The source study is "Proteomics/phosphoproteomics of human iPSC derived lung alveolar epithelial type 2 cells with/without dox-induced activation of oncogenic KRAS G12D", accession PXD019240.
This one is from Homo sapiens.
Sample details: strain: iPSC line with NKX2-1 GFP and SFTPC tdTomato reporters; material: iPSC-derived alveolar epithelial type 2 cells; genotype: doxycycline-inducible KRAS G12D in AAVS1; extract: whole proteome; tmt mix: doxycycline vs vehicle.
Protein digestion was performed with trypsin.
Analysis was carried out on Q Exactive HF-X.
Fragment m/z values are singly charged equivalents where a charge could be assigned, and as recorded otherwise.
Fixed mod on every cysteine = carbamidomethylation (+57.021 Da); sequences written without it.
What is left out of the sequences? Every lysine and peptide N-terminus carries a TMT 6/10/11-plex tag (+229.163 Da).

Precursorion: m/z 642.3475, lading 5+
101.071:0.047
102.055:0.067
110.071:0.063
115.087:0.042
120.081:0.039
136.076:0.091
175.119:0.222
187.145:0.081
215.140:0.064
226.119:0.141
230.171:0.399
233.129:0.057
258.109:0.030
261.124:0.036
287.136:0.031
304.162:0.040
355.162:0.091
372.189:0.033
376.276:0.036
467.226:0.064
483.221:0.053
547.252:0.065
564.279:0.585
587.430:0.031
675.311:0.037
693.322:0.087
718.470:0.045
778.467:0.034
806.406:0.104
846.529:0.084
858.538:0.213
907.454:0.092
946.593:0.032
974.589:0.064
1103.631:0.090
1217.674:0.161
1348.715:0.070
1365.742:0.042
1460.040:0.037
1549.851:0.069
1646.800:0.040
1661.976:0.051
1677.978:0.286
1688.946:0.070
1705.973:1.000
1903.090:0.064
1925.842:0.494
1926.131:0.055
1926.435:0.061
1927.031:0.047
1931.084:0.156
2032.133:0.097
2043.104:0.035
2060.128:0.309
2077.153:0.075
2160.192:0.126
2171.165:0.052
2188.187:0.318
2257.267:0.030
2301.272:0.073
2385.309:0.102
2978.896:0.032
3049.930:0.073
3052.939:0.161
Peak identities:
  175.119 y1 +R
  304.162 y2 +E
  467.226 y3 +Y
  564.279 y4 +P
  693.322 y5 +E
  806.406 y6 +L
  907.454 y7 +T
  587.430 b1 +K
  718.470 b2 +M
  846.529 b3 +Q
  974.589 b4 +Q
  1103.631 b5 +E
  1217.674 b6 +N
  1348.715 b7 +M
  1705.973 b8 +K
  1931.084 b10 +PQ
  2060.128 b11 +E
  2188.187 b12 +Q
  2301.272 b13 +L
  287.136 y2-NH3
  547.252 y4-NH3
  675.311 y5-H2O
  1688.946 b8-NH3
  2043.104 b11-NH3
  2171.165 b12-NH3
  2385.309 b14-NH3
  946.593 a4
  1677.978 a8
  1903.090 a10
  2032.133 a11
  2160.192 a12
  187.145 internal LT-CO
  215.140 internal LT
  226.119 internal PQ
  233.129 internal PY-CO
  258.109 internal QE
  261.124 internal PY
  355.162 internal PQE
  483.221 internal PQEQ
  101.071 imm Q
  102.055 imm E
  136.076 imm Y
  230.171 intact tag
Best match: KMQQENMKPQEQLTLEPYER
Match probability: 99%
Mods: only the fixed ones
Calculated mass: 3206.7036 Da
Error: -0.8 ppm
Explained intensity: 77%
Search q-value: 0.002
From protein: rRNA 2'-O-methyltransferase fibrillarin (FBL, P22087)
Protein's organism: Homo sapiens
Order taken from the database: P9-Q10